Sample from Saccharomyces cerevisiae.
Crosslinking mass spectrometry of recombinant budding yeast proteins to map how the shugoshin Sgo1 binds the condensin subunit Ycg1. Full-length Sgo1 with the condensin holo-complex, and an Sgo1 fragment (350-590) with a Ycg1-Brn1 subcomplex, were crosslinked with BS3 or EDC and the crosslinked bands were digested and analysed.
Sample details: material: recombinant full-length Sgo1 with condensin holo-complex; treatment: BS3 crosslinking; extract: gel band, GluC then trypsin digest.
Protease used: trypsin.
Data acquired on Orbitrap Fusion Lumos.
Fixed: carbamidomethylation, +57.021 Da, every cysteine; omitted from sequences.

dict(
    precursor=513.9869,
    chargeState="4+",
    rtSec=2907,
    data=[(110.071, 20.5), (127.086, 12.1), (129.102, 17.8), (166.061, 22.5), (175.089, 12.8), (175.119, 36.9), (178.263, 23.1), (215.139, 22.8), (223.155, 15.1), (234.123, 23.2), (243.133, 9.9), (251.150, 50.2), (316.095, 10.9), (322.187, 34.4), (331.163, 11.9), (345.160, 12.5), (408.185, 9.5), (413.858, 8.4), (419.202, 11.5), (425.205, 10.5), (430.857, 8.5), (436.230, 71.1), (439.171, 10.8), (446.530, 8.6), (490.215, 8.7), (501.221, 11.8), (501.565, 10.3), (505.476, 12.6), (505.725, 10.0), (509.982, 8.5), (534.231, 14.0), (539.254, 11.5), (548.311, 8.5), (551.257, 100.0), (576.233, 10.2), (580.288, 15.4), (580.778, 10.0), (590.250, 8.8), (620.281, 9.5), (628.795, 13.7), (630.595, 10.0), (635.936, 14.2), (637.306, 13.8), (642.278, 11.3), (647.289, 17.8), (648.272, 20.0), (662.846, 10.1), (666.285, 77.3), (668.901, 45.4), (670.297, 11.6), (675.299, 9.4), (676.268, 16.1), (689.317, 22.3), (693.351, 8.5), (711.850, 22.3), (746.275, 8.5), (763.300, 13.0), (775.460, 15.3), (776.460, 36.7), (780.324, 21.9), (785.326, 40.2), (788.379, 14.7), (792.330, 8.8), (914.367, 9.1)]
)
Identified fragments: 175.12 [y(1) +R] | 322.19 [y(2) +F] | 436.23 [y(3) +N] | 551.26 [y(4) +D] | 666.29 [y(5) +D] | 780.32 [y(6) +N] | 501.22 [y(12)+++] | 647.29 [y(15)+++ +HWD] | 251.15 [b(2) +IH] | 689.32 [b(5) +WDH] | 345.16 [b(5)++] | 788.38 [b(6) +V] | 580.29 [b(9)++ +KEN] | 637.31 [b(10)++ +N] | 425.21 [b(10)+++] | 501.57 [b(12)+++ +ND] | 419.20 [y(3)-NH3] | 534.23 [y(4)-NH3] | 648.27 [y(5)-H2O] | 763.30 [y(6)-NH3] | 439.17 [y(7)-NH3++] | 628.80 [b(10)-NH3++] | 223.16 [a(2)] | 576.23 [int HWDH] | 110.07 [imm. H]
Best candidate: IHWDHVKENNNDDNFR (confident)
Chemical formula: C88H125N29O29
Monoisotopic mass: 2051.9198 Da
Bonds covered: 12 of 15
Source protein: Uncharacterized RNA-binding protein YGR250C (YGR250C, P53316)